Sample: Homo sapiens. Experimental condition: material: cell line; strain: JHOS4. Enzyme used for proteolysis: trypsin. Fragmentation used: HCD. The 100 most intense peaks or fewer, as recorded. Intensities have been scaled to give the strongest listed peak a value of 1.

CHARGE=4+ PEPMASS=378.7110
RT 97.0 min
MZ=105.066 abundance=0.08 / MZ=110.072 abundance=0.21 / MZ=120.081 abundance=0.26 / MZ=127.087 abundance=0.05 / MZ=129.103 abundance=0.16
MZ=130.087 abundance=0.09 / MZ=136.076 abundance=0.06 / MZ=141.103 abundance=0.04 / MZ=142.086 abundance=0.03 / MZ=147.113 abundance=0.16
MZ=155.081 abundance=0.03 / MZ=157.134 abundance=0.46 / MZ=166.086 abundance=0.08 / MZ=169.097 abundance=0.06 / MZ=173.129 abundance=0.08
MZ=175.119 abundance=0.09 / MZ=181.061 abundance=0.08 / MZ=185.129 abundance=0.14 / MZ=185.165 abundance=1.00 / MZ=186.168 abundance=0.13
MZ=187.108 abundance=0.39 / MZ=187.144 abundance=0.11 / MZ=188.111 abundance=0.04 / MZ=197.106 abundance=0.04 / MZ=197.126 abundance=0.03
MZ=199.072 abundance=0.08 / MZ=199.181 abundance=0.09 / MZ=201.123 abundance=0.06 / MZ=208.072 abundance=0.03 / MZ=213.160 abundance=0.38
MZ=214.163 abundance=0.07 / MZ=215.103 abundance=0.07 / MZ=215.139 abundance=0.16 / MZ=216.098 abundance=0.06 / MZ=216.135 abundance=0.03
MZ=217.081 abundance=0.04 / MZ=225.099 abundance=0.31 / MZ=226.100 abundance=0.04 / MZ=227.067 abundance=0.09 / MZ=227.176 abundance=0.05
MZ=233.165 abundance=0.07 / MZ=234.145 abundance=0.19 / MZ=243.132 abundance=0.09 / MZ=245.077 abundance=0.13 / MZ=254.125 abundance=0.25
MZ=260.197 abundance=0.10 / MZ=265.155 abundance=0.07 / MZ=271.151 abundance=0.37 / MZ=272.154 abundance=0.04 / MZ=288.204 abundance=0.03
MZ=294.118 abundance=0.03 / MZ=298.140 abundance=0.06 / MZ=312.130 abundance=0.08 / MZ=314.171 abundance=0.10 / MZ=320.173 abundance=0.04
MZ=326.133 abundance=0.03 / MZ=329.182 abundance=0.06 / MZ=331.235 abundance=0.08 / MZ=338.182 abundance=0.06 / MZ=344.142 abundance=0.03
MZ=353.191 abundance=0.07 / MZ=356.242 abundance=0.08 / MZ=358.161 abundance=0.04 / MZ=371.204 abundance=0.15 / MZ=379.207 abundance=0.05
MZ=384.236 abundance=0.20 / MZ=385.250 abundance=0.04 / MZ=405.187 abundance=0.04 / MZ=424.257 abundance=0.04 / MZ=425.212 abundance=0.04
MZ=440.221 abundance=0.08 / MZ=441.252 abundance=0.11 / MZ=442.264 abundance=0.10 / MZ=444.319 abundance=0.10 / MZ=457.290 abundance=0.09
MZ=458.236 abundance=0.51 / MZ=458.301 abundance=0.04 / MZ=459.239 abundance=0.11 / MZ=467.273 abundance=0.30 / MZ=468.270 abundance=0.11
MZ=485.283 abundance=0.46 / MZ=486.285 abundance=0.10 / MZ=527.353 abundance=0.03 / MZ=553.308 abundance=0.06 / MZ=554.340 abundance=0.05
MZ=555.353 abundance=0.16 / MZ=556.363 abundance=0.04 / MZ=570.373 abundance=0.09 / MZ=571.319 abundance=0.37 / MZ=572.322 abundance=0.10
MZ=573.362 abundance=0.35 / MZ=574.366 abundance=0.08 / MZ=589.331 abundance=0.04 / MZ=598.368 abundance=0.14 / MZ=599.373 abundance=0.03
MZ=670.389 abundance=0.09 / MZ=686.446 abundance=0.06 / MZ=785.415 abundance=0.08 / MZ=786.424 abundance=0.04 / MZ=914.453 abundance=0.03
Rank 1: NRITLEDVISHSK
Est. probability: 99%
Chemical formula: C64H110N20O22
Cleavages seen: 11 of 12
Taxon: Homo sapiens
Neutral mass: 1510.815 Da
Residues the ladder does not order: N1-R2
Explained peaks: 147.113 (y1 +K) | 234.145 (y2 +S) | 371.204 (y3 +H) | 458.236 (y4 +S) | 571.319 (y5 +I) | 670.389 (y6 +V) | 785.415 (y7 +D) | 914.453 (y8 +E) | 271.151 (b2 +NR) | 384.236 (b3 +I) | 485.283 (b4 +T) | 598.368 (b5 +L) | 129.103 (y1-H2O) | 130.087 (y1-NH3) | 216.135 (y2-H2O) | 353.191 (y3-H2O) | 440.221 (y4-H2O) | 553.308 (y5-H2O) | 254.125 (b2-NH3) | 467.273 (b4-H2O) | 356.242 (a3) | 457.290 (a4) | 570.373 (a5) | 294.118 (int. SHS-H2O) | 312.130 (int. SHS) | 320.173 (int. ISH-H2O) | 326.133 (int. EDV-H2O) | 338.182 (int. ISH) | 344.142 (int. EDV) | 358.161 (int. LED) | 425.212 (int. ISHS) | 110.072 (imm. H) | 272.154 (b2 isotope) | 459.239 (y4 isotope) | 486.285 (b4 isotope) | 572.322 (y5 isotope) | 599.373 (b5 isotope) | 786.424 (y7 isotope)